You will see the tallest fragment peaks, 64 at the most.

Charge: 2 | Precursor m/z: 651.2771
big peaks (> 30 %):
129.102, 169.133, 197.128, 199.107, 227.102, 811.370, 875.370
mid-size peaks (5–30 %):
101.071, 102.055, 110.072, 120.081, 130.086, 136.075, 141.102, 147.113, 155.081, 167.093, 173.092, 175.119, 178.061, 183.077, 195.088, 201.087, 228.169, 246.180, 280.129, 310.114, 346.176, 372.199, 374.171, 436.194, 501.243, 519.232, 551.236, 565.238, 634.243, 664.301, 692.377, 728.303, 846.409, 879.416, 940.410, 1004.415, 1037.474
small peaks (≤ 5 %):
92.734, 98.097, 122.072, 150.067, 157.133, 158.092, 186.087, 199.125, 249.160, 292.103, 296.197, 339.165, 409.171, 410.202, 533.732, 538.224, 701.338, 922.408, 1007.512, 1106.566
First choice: EAPEFYENM[+15.9949]R
Estimated probability: 99%
Lower-ranked matches: n/a
Mods: oxidation on M9; Molecular formula: C56H80N14O20S; Theoretical neutral mass: 1300.5394 Da; Explained intensity: 42%; Bond coverage: 7 of 9; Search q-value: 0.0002
Fragment assignments:
m/z 811.370: y6-64
m/z 875.370: y6
m/z 551.236: y8^2
m/z 664.301: y5-64
m/z 136.075: Y immonium
m/z 728.303: y5
m/z 173.092: a2
m/z 374.171: int(PEF)
m/z 565.238: y4
m/z 940.410: y7-64
m/z 175.119: y1
m/z 501.243: y4-64
m/z 102.055: a1
m/z 1037.474: y8-64
m/z 120.081: F immonium
m/z 1004.415: y7
m/z 201.087: b2
m/z 436.194: y3
m/z 280.129: b3-18
m/z 183.077: b2-18
m/z 372.199: y3-64
m/z 409.171: b4-18
m/z 158.092: y1-17

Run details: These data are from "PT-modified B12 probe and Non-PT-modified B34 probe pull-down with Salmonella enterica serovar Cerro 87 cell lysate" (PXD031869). Sample origin: Salmonella enterica subsp. enterica serovar Cerro. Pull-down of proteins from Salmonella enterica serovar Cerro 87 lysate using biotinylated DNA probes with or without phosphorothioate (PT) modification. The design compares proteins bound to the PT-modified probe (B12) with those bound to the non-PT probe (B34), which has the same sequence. The sample: strain: Cerro 87; material: cell lysate pull-down; medium: LB; treatment: PT-modified DNA probe B12 pull-down. Protease used: trypsin. The spectra were recorded on Q Exactive.